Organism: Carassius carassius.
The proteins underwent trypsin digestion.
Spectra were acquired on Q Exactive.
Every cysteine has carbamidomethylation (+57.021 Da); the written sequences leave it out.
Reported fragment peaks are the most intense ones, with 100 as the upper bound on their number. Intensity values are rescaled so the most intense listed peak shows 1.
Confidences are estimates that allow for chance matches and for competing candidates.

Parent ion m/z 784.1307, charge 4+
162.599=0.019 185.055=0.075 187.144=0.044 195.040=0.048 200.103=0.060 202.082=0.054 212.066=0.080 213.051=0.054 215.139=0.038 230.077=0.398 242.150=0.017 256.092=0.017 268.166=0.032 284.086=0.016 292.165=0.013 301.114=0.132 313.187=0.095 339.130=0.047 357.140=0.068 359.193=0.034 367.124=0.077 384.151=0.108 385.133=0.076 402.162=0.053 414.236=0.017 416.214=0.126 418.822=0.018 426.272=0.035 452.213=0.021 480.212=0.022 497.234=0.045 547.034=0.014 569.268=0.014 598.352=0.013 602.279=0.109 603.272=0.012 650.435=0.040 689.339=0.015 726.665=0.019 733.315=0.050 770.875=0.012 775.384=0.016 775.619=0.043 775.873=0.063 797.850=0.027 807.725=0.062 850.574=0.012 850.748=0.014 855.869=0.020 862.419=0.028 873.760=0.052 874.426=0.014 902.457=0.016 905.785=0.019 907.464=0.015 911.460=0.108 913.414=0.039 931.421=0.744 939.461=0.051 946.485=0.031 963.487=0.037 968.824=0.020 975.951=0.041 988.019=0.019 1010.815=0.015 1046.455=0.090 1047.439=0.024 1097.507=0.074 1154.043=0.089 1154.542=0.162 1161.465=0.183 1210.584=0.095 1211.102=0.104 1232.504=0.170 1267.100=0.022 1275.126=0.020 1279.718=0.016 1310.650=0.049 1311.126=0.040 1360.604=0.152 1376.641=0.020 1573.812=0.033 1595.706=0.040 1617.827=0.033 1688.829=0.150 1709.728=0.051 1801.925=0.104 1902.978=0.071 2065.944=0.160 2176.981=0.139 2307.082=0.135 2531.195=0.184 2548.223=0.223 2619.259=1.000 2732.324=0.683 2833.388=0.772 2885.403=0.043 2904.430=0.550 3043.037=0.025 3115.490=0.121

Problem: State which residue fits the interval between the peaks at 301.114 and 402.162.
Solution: Taking the difference yields 101.048, in agreement with threonine (T), residue mass 101.048.

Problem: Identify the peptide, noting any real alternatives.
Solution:
#1 DNATLAQLLQDKLDAYKADDPTMGEGPDK (0.99)

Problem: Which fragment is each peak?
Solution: 2619.259 [y24+]; 2833.388 [y26+]; 931.421 [y9+]; 2732.324 [y25+]; 2904.430 [y27+]; 230.077 [b2+]; 2548.223 [y23+]; 2531.195 [y23-NH3+]; 1161.465 [y11+]; 1232.504 [y12+]; 1154.542 [y21++ M+1]; 2065.944 [y19+]; 1360.604 [y13+]; 2176.981 [y20-NH3+]; 2307.082 [y21+]; 301.114 [b3+]; 416.214 [y4+]; 602.279 [y6+]; 384.151 [b4-H2O+]; 911.460 [y25+++]; 1210.584 [y22++]; 313.187 [int(LAQ)]; 1046.455 [y10+]; 1154.043 [y21++]; 212.066 [b2-H2O+]; 385.133 [b4-NH3+]; 1097.507 [y20++]; 200.103 [int(AQ)]; 202.082 [a2+]; 213.051 [b2-NH3+]; 402.162 [b4+]; 873.760 [y24+++]; 1709.728 [y16+]; 733.315 [y7+]; 497.234 [b5-H2O+]; 187.144 [int(TL-CO)]; 975.951 [y18++]; 913.414 [y9-H2O+]; 215.139 [int(TL)]; 426.272 [int(LAQL)]; 359.193 [y3+]; 797.850 [y15++]; 968.824 [y27+++]; 414.236 [int(TLAQ)]; 242.150 [int(QL)]; 284.086 [b3-NH3+]; 292.165 [int(YK)]

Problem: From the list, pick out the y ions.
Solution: y3, y4, y6, y7, y9, y10, y11, y12, y13, y15, y16, y18, y19, y20, y21, y22, y23, y24, y25, y26 and y27.

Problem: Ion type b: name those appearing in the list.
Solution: b2, b3 and b4.

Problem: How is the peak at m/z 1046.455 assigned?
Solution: m/z 1046.455 is y10+: the last 10 residues (DPTMGEGPDK), charge 1+.

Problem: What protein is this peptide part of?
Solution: Syntaxin-binding protein 1 (stxbp1a, A0A6P6IWW0, Carassius auratus), residues 197 to 225; the same sequence is also encoded elsewhere (other genes: 2).